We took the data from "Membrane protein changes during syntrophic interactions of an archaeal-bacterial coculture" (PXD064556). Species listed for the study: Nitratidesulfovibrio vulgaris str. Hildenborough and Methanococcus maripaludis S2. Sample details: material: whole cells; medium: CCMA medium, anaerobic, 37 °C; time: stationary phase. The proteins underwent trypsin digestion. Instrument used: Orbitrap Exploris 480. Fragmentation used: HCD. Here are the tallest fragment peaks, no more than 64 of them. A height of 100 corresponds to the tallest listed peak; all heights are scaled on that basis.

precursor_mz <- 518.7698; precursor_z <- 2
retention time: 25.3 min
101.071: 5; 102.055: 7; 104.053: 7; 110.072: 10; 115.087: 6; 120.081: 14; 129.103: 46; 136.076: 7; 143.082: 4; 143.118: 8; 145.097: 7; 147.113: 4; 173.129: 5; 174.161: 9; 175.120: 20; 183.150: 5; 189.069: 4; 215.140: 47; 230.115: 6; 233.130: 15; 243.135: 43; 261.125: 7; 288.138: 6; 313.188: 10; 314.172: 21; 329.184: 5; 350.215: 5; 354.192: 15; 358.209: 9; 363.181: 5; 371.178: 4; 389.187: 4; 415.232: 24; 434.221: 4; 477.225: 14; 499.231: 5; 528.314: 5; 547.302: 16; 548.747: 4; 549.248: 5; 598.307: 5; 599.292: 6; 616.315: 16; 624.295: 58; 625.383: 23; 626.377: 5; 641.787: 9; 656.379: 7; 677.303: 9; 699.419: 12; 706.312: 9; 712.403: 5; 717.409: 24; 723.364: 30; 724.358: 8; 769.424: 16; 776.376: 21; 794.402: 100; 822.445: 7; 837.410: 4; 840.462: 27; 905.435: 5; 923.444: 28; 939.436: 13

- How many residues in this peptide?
  Its length is 9 residues.

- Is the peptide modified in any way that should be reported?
  No, there is none to report.

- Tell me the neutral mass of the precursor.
  1035.525 Da, obtained as 2 × (m/z − 1.00728).

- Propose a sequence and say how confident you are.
  - LEAVFNGMR (very high)

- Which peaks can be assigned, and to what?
  immonium E 102.06
immonium M 104.05
immonium F 120.08
y1 175.12
a2 215.14
b2 243.14
b3 314.17
y3 363.18
y7-NH3++ 389.19
y4 477.23
y5 624.30
y6 723.36
y7 794.40
y8-H2O 905.44
y8 923.44
Probable second peptide in the scan: MGVTQVVAGSPIGPNK, 3+, precursor 518.95. Ions: y1 147.11, b2 189.07, b3 288.14, y3 358.21, y4 415.23, y5 528.31, b6 616.32, y7 712.40, y8 769.42, y9 840.46